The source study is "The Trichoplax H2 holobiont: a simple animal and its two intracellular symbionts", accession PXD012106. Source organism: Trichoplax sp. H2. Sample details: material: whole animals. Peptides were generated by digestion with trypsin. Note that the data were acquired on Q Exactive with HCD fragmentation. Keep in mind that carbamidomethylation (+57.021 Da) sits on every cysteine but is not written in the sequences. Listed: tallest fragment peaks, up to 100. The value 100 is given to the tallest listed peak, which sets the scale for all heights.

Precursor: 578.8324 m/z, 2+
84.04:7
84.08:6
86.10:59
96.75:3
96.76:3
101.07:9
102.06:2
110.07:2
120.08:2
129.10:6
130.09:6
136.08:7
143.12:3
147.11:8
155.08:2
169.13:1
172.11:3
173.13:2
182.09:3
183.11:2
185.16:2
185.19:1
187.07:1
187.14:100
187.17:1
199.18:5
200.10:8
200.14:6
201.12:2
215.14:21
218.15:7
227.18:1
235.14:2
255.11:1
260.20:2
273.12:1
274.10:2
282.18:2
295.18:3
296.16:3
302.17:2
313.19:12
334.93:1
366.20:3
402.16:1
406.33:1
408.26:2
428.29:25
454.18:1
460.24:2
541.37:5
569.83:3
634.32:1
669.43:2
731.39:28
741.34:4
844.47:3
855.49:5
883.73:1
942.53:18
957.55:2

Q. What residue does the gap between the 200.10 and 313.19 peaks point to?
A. Observed difference: 113.09. Matching residue: leucine or isoleucine (L/I). Residue mass: 113.08.

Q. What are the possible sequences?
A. QALLPASSEIK - 99%

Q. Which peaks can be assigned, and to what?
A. 84.04 = imm. E-H2O; 84.08 = imm. K-NH3; 86.10 = imm. L/I; 101.07 = a1; 102.06 = imm. E; 129.10 = y1-H2O; 130.09 = y1-NH3; 147.11 = y1; 172.11 = a2; 182.09 = b2-H2O; 200.10 = b2; 260.20 = y2; 282.18 = internal-LPA; 295.18 = b3-H2O; 296.16 = b3-NH3; 313.19 = b3; 366.20 = y7++; 408.26 = b4-H2O; 569.83 = parent-H2O++; 731.39 = y7; 844.47 = y8; 957.55 = y9

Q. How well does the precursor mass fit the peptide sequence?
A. The error is +0.3 ppm, given a calculated m/z of 578.8322.

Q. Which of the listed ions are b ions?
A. b2 and b3.

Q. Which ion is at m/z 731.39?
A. Assignment for m/z 731.39: y7, i.e. the last 7 residues (PASSEIK), charge 1+.